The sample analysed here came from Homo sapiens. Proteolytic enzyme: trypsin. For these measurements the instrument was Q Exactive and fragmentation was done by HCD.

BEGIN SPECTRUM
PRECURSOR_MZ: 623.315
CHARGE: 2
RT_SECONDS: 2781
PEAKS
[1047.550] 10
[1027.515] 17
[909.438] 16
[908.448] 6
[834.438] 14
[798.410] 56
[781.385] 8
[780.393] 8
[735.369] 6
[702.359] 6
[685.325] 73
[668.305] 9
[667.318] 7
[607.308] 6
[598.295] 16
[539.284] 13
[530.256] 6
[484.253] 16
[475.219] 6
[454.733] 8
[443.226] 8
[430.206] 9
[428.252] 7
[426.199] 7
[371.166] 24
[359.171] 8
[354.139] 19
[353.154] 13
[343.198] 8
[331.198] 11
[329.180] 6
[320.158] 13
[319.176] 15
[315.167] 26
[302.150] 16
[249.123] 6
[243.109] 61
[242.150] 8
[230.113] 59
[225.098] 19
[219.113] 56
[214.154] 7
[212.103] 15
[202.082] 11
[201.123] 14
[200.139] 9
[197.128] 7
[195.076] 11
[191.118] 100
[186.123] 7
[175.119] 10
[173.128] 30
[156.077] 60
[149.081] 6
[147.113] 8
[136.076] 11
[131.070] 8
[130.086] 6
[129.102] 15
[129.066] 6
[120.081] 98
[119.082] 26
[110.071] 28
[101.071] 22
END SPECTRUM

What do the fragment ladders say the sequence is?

Precursor record: m/z 623.315 | charge 2+ | neutral mass 1244.615 Da.

The y ladder begins at 19.018 (water plus a proton) and is read from the C-terminus:
y1 156.077: +137.059 = H
y2 243.109: +87.032 = S
y3 371.166: +128.057 = Q
y4 484.253: +113.087 = L/I
y5 598.295: +114.042 = N
y6 685.325: +87.030 = S
y7 798.410: +113.085 = L/I
y9 1027.515: +229.105 = a gap that fits Q + T (order open)
Interval from the last y ion to the full peptide (MH+): 218.11 = a gap that fits A + F (order open)

b ions read from the N-terminal end; the starting point is a proton (1.007):
b2 219.113: +218.106 = a gap that fits A + F (order open)
b3 320.158: +101.045 = T

b 320.158 plus y 798.410 differs from the neutral mass plus two protons by 128.06 = Q

That gives [218.106 Da]TQLSNLQSH; these steps do not settle the rest. L stands for leucine or isoleucine, which have the same mass.

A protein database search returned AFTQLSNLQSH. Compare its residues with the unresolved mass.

- AF: calculated 218.106, observed 218.106
The peptide's calculated mass is 1244.615 Da.

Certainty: 99%
Matched peaks: 191.118 = a2; 120.081 = Imm-F; 685.325 = y6; 243.109 = y2; 156.077 = y1; 230.113 = int(TQ); 219.113 = b2; 798.410 = y7; 173.128 = int(LS-CO); 110.071 = Imm-H; 315.167 = int(LSN); 371.166 = y3; 101.071 = Imm-Q; 225.098 = y2-H2O; 354.139 = y3-NH3; 1027.515 = y9; 909.438 = y8-NH3; 484.253 = y4; 302.150 = b3-H2O; 598.295 = y5; 212.103 = int(TQ-H2O); 201.123 = int(LS); 353.154 = y3-H2O; 320.158 = b3; 202.082 = int(SN); 430.206 = b4-H2O; 668.305 = y6-NH3; 781.385 = y7-NH3; 454.733 = y8-H2O^2+; 343.198 = int(TQL); 780.393 = y7-H2O; 443.226 = int(QLSN); 242.150 = int(QL); 667.318 = y6-H2O; 428.252 = int(LSNL); 214.154 = int(QL-CO); 249.123 = int(FT); 329.180 = int(QLS)